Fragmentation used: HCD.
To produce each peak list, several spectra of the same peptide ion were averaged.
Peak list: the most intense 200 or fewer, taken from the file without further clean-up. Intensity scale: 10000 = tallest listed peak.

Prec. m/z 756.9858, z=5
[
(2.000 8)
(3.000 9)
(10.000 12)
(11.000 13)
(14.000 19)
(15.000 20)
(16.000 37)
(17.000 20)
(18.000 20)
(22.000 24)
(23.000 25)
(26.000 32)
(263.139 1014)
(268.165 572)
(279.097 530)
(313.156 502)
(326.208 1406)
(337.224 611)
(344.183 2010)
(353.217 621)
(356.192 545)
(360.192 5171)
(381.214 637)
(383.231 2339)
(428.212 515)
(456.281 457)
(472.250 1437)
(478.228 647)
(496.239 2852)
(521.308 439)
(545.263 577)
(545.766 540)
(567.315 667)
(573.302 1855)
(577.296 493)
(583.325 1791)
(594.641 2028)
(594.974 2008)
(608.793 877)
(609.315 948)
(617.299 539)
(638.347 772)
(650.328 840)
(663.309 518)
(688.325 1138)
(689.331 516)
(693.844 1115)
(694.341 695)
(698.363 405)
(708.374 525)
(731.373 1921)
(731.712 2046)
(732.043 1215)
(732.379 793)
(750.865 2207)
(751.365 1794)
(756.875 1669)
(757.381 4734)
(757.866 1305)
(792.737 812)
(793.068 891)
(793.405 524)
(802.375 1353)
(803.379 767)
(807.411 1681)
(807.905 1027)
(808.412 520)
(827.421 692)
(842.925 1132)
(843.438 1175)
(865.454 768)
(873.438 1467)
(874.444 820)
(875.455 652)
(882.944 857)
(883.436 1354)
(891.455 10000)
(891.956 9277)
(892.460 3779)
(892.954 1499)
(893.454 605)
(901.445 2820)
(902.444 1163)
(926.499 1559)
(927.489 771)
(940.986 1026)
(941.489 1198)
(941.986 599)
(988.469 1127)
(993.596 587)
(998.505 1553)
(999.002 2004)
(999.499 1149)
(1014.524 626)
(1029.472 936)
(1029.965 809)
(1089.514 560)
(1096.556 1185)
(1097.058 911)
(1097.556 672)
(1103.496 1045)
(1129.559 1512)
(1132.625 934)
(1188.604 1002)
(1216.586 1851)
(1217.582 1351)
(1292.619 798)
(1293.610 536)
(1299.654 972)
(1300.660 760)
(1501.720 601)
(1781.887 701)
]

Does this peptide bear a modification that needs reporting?
Yes, it carries oxidation on M5.

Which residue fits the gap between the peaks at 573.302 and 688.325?
The residue matching the gap of 115.023 is aspartate (D), residue mass 115.027.

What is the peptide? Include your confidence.
GVQAM(ox)LDAVIDYLPSPVDVPAINGILDDGKDTPAER
Match confidence: 0.99

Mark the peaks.
268.165 internal-VPA | 279.097 internal-DY | 356.192 b(4) | 381.214 internal-PSPV | 428.212 y(8)-H2O(2+) | 472.250 y(4) | 496.239 internal-PSPVD | 573.302 y(5) | 594.641 y(17)(3+) | 594.974 y(17)(3+)+i | 608.793 y(11)(2+) | 688.325 y(6) | 689.331 y(6)+i | 693.844 y(13)(2+) | 694.341 y(13)(2+)+i | 731.373 y(21)(3+) | 731.712 y(21)(3+)+i | 732.043 y(21)(3+)+2i | 732.379 y(21)(3+)+3i | 750.865 y(14)(2+) | 751.365 y(14)(2+)+i | 792.737 y(23)(3+) | 793.068 y(23)(3+)+i | 793.405 y(23)(3+)+2i | 802.375 b(8) | 803.379 b(8)+i | 807.411 y(15)(2+) | 807.905 y(15)(2+)+i | 808.412 y(15)(2+)+2i | 842.925 y(16)(2+) | 843.438 y(16)(2+)+i | 873.438 y(8) | 874.444 y(8)+i | 875.455 y(8)+2i | 882.944 y(17)-NH3(2+) | 883.436 b(9)-H2O | 891.455 y(17)(2+) | 891.956 y(17)(2+)+i | 892.460 y(17)(2+)+2i | 892.954 y(17)(2+)+3i | 901.445 b(9) | 902.444 b(9)+i | 940.986 y(18)(2+) | 941.489 y(18)(2+)+i | 941.986 y(18)(2+)+2i | 988.469 y(9) | 998.505 y(19)(2+) | 999.002 y(19)(2+)+i | 999.499 y(19)(2+)+2i | 1014.524 b(10) | 1096.556 y(21)(2+) | 1097.058 y(21)(2+)+i | 1097.556 y(21)(2+)+2i | 1103.496 y(10) | 1129.559 b(11) | 1188.604 y(23)(2+) | 1216.586 y(11) | 1217.582 y(11)+i | 1292.619 b(12) | 1293.610 b(12)+i | 1781.887 y(17)